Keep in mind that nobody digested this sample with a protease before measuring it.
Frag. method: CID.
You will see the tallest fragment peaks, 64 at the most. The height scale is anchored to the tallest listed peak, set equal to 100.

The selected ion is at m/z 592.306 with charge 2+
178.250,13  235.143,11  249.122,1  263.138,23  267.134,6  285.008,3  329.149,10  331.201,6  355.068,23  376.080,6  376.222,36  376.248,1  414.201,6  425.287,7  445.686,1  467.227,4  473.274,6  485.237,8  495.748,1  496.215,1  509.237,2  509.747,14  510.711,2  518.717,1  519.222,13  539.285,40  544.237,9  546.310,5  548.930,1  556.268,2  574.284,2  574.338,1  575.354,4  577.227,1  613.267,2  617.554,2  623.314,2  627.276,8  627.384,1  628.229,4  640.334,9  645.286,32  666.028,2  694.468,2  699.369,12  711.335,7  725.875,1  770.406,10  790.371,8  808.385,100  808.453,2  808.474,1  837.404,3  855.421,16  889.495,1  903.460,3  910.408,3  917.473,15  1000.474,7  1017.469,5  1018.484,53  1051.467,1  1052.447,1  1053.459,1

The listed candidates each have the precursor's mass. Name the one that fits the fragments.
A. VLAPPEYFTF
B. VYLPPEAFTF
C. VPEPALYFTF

B, VYLPPEAFTF. Count of matched b and y ions: 4 for A, 11 for B and 4 for C.

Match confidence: 99%
What each peak is:
  235.143 a2
  249.122 y2-18
  263.138 b2
  267.134 y2
  376.222 b3
  414.201 y3
  467.227 y4-18
  473.274 b4
  485.237 y4
  699.369 b6
  711.335 y6
  770.406 b7
  790.371 y7-18
  808.385 y7
  903.460 y8-18
  917.473 b8
Probably mixed in: IWDETPLYF (2+, m/z 592.29): y2 329.149, y4 539.285, b4 544.237, y5 640.334, b5 645.286, b7 855.421, b8 1018.484